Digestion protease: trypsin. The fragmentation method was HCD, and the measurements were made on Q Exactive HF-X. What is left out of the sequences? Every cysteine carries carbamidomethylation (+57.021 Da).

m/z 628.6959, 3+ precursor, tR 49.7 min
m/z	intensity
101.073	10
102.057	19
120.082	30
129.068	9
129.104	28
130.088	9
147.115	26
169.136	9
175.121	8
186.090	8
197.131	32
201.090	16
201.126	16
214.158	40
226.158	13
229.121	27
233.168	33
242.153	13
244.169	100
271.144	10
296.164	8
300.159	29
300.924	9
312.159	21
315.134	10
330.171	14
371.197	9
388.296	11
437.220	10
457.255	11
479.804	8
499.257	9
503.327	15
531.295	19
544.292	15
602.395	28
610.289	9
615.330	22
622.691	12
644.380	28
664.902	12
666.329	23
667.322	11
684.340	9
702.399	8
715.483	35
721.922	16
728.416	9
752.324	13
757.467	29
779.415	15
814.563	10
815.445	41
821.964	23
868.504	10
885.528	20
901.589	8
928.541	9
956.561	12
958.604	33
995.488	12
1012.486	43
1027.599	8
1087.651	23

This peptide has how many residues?
The peptide has 18 residues.

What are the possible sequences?
QIAENAGLEGSVIVDKLK (0.99)

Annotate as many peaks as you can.
mz,ion
101.073,a1
102.057,immonium E
129.104,y1-H2O
130.088,y1-NH3
147.115,y1
214.158,a2
242.153,b2
296.164,b3-NH3
300.159,int. GLE
315.134,int. AEN
371.197,int. AGLE
388.296,y3
479.804,y9++
503.327,y4
602.395,y5
610.289,b6-NH3
622.691,p-H2O+++
664.902,y13++
666.329,b7-H2O
684.340,b7
715.483,y6
721.922,y14++
779.415,b8-H2O
821.964,y16++
901.589,y8
958.604,y9
1087.651,y10
Probable co-eluting peptide: DTLISLASPANR (2+, m/z 629.35): y1 175.121, b3 330.171, y4 457.255, y5 544.292, y6 615.330, y7 728.416, y8 815.445